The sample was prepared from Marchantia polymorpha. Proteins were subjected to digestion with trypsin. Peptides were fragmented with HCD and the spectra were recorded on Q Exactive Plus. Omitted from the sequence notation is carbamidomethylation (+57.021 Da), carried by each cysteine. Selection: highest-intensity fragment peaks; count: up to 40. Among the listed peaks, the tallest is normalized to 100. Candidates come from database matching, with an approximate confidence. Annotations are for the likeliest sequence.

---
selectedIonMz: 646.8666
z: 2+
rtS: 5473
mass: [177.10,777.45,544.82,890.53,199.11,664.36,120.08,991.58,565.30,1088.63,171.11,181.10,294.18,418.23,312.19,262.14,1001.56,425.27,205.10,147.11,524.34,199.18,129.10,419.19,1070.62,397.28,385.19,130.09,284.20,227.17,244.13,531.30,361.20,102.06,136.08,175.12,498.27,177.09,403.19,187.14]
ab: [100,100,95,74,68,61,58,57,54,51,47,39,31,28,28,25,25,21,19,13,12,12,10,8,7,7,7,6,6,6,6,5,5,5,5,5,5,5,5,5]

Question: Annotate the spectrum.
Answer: y1+ = 147.11 | y2+ = 262.14 | y3+ = 361.20 | y4+ = 418.23 | y5+ = 565.30 | y6+ = 664.36 | y7+ = 777.45 | y8+ = 890.53 | y9+ = 991.58 | y10+ = 1088.63 | y10++ = 544.82 | b2+ = 205.10 | b4+ = 403.19 | y1-H2O+ = 129.10 | y1-NH3+ = 130.09 | y2-H2O+ = 244.13 | y10-H2O+ = 1070.62 | b4-H2O+ = 385.19 | b5-H2O+ = 498.27 | a2+ = 177.10 | int(PT-CO) = 171.11 | int(PT-H2O) = 181.10 | int(PT) = 199.11 | int(IL-CO) = 199.18 | int(IL) = 227.17 | int(PTI-H2O) = 294.18 | int(PTI) = 312.19 | int(FGVD) = 419.19 | int(PTIL) = 425.27 | int(PTILV) = 524.34 | F immonium = 120.08

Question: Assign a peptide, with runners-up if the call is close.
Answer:
1. GFPTILVFGVDK | 0.99

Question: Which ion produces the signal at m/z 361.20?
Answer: For m/z 361.20, the assignment is y3+: the last 3 residues (VDK), charge 1+.

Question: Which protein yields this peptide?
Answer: protein disulfide-isomerase (AXG93_1793s1430, A0A176WGK3), residues 230 to 241; number of other genes with the same peptide: 1.

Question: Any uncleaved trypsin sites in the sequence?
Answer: None present.